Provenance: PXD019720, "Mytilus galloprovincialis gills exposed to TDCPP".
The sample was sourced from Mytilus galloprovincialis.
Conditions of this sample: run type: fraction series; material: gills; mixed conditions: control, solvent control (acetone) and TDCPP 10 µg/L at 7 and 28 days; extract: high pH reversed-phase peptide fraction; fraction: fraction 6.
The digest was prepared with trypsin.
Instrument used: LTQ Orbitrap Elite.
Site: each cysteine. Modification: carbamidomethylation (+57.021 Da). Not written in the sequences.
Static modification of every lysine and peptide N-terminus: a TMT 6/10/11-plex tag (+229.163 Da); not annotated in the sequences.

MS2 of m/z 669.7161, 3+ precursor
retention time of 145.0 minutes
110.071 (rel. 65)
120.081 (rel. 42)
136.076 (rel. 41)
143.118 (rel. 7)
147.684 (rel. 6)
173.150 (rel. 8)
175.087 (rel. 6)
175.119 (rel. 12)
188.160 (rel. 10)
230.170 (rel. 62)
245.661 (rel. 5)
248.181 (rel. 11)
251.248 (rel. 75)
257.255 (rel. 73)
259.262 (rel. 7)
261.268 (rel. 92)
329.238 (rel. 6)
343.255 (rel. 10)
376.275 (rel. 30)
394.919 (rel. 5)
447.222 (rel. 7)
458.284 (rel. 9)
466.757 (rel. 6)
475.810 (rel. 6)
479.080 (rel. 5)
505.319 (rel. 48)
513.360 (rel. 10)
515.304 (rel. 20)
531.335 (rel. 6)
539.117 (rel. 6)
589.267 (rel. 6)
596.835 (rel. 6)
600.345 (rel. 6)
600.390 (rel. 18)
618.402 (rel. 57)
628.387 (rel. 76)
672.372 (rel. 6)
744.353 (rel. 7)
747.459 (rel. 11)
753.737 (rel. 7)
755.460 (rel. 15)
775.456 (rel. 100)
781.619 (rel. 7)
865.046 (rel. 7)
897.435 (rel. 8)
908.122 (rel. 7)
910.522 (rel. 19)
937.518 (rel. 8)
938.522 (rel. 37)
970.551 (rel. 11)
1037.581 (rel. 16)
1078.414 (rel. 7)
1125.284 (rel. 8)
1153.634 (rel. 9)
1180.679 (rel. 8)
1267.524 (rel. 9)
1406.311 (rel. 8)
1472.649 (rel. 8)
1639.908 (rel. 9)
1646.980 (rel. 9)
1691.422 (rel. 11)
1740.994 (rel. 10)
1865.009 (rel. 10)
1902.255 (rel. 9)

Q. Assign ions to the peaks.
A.
376.275  y1
505.319  y2
618.402  y3
755.460  y4
970.551  y6
329.238  b1
458.284  b2
515.304  b3
628.387  b4
775.456  b5
938.522  b6
1037.581  b7
600.390  y3-H2O
747.459  a5
910.522  a6
447.222  internal-EGLF
110.071  imm. H
120.081  imm. F
136.076  imm. Y
230.170  whole tag

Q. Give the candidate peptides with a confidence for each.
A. VEGLFYVNTHLEK - 99%

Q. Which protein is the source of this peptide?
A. 3'-phosphate/5'-hydroxy nucleic acid ligase (MGAL_10B090035, A0A8B6DCF3), residues 33 to 45.

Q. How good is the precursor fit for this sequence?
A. m/z calculated: 669.7154. Resulting error: +1.1 ppm.